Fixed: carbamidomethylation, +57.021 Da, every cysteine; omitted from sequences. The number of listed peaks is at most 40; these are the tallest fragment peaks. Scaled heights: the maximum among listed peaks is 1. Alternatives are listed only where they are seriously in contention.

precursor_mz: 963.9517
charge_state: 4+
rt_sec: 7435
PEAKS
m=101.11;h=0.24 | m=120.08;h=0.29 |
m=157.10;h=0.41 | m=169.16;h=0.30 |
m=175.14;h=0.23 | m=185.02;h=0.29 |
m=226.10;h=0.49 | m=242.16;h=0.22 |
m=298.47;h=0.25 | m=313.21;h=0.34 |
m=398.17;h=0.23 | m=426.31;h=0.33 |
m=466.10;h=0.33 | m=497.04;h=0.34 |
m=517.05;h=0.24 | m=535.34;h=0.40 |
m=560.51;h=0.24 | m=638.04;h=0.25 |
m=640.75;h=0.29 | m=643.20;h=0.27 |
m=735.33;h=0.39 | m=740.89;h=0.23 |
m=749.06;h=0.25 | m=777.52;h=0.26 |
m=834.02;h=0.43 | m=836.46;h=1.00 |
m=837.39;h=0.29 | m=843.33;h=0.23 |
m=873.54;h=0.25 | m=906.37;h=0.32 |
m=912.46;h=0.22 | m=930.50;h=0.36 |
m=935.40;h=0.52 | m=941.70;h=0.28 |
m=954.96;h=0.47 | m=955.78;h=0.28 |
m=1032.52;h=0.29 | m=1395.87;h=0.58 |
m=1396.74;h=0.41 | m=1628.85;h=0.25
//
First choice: SPQLATPGSSHPGEEECRN[Deamidated]GYSLMFSPVTSLTTASR - fair
Explained peaks:
| m/z | ion |
|---|---|
| 120.08 | F immonium |
| 157.10 | a2+ or y1-H2O+ |
| 175.14 | y1+ |
| 185.02 | b2+ |
| 313.21 | b3+ |
| 398.17 | a4+ |
| 426.31 | b4+ |
| 497.04 | b5+ |
| 517.05 | y10++ or y5-H2O+ |
| 535.34 | y5+ |
| 560.51 | y11++ |
| 735.33 | y7+ |
| 836.46 | y8+ |
| 837.39 | y8+ isotope |
| 912.46 | b25+++ |
| 935.40 | y9+ |
| 1032.52 | y10+ |
| 1395.87 | y25++ |

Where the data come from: Protein cleavage by trypsin. Acquired with HCD fragmentation. The fragment scans are low resolution (about ±0.5 m/z).